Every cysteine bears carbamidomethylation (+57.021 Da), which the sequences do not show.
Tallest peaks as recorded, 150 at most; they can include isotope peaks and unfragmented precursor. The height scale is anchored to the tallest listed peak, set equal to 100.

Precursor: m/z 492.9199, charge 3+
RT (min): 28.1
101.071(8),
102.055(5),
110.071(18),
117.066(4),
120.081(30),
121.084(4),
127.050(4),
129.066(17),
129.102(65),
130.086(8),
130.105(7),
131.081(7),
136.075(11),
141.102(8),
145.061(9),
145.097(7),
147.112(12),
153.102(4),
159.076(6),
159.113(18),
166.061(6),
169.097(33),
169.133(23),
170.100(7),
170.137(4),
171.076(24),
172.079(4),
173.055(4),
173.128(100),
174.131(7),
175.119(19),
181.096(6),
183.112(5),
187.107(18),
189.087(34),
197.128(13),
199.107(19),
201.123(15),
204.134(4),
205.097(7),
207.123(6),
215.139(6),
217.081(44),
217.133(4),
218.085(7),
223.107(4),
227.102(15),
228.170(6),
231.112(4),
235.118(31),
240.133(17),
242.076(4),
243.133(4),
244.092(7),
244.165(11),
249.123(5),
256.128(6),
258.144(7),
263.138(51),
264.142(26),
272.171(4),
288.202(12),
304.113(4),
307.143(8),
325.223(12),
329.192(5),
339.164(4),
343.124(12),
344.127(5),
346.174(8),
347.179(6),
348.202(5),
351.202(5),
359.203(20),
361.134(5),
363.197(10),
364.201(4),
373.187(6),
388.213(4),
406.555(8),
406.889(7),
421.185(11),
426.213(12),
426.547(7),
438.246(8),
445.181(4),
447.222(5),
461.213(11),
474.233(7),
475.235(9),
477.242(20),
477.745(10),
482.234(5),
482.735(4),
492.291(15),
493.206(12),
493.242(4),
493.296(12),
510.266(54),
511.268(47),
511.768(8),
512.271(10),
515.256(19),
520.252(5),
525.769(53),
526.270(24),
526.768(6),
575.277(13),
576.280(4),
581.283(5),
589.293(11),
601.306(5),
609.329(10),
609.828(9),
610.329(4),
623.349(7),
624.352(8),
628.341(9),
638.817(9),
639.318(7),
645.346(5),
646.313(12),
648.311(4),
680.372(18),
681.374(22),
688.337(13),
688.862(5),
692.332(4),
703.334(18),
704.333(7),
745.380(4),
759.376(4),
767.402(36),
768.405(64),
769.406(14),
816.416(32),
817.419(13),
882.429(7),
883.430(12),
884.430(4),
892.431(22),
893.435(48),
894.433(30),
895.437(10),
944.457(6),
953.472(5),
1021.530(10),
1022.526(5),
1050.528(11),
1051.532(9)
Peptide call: SLPEPHLQTDSPR [99%]
Formula: C63H101N19O22; Calculated monoisotopic mass: 1475.7369 Da; Precursor mass error: +0.7 ppm; Share of listed intensity explained: 25%; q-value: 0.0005; Neutral mass: 1475.738 Da; Order not fixed by the main ion series: S1-L2, P3-E4
Peak labels: 101.07 [immonium Q] | 102.06 [immonium E] | 110.07 [immonium H] | 173.13 [a2] | 174.13 [a2 iso1] | 175.12 [y1] | 183.11 [b2-H2O] | 201.12 [b2] | 272.17 [y2] | 304.11 [internal TDS] | 348.20 [internal PHL] | 359.20 [y3] | 426.21 [y11+++] | 426.55 [y11+++ iso1] | 461.21 [internal PEPH] | 474.23 [y4] | 477.24 [y8++] | 477.75 [y8++ iso1] | 525.77 [y9++] | 526.27 [y9++ iso1] | 526.77 [y9++ iso2] | 575.28 [y5] | 576.28 [y5 iso1] | 581.28 [y10-H2O++] | 638.82 [y11++] | 639.32 [y11++ iso1] | 692.33 [internal PHLQTD] | 703.33 [y6] | 704.33 [y6 iso1] | 816.42 [y7] | 817.42 [y7 iso1] | 953.47 [y8] | 1050.53 [y9] | 1051.53 [y9 iso1]

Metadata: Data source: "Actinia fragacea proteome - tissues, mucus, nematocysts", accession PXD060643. The sample originates from Actinia fragacea. Experimental condition: extract: SDT buffer protein extract, trypsin digest. Enzyme used for proteolysis: trypsin. The mass spectrometer used for acquisition was Q Exactive HF.